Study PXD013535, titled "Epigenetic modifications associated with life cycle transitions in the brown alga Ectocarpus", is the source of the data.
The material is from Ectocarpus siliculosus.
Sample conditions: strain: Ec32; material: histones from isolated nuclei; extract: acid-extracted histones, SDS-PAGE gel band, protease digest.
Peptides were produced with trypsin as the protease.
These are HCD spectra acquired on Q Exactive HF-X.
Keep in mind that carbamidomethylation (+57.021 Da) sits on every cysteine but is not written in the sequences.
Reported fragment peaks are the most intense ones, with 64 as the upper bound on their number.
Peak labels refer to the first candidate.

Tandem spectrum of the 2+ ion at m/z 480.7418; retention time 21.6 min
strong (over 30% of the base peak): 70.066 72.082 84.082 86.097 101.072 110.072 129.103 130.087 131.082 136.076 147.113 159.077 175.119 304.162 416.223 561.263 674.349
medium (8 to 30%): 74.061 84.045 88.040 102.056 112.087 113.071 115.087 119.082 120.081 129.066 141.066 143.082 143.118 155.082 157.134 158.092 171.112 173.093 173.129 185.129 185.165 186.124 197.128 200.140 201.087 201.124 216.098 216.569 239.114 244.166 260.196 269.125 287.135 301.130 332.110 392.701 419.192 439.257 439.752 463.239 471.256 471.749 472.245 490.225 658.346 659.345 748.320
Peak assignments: 101.072 imm(Q); 561.263 y5; 86.097 imm(L/I); 304.162 y2; 175.119 y1; 674.349 y6; 131.082 a2; 159.077 b2; 471.256 b5; 490.225 y4; 84.045 imm(E-18); 269.125 b3-18; 392.701 y7-18(2+); 287.135 b3; 102.056 imm(E); 141.066 b2-18; 158.092 y1-17; 419.192 y3; 112.087 imm(R-17); 88.040 imm(D)
Call: ASQIAADER
Conf.: confident, 99%
Close rivals: n/a
Mods: none
Molecular formula: C38H65N13O16
Precursor mass error: +1.9 ppm
Matched intensity: 47%
Neutral mass: 959.469 Da